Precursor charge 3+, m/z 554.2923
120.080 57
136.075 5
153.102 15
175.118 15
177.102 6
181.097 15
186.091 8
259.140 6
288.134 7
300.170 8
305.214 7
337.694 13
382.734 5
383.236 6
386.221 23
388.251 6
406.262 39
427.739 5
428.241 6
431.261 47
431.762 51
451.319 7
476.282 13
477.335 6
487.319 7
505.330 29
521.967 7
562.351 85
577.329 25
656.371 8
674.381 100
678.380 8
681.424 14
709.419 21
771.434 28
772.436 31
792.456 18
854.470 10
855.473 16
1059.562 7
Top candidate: (+304.21)-TVGFT(+79.97)PPTSLTR (0.99)
PTMs: a TMTpro tag on the N-terminus and phosphorylation on T5; Intensity explained: 67%; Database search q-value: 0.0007; Protein match: Coiled-coil domain-containing protein 6 (CCDC6, Q16204); Residues: 376-387
Annotation: 674.381 [y6]; 562.351 [b3]; 120.080 [imm F]; 406.262 [b1]; 505.330 [b2]; 771.434 [y7]; 577.329 [y5]; 386.221 [y7++]; 709.419 [b4]; 792.456 [b5-H3PO4]; 175.118 [y1]; 681.424 [a4]; 337.694 [y6++]; 476.282 [y4]; 854.470 [y8-H3PO4]; 656.371 [y6-H2O]; 487.319 [b2-H2O]; 305.214 [tag ion]; 259.140 [y2-NH3]; 477.335 [a2]; 427.739 [y8-H3PO4++]

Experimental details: Organism(s): Homo sapiens. Sample conditions: strain: RPE1; material: cells; tmt mix: wild type and Cdh1 mutant, barasertib and untreated. Digestion of the proteins employed trypsin. Acquired on Orbitrap Eclipse with HCD.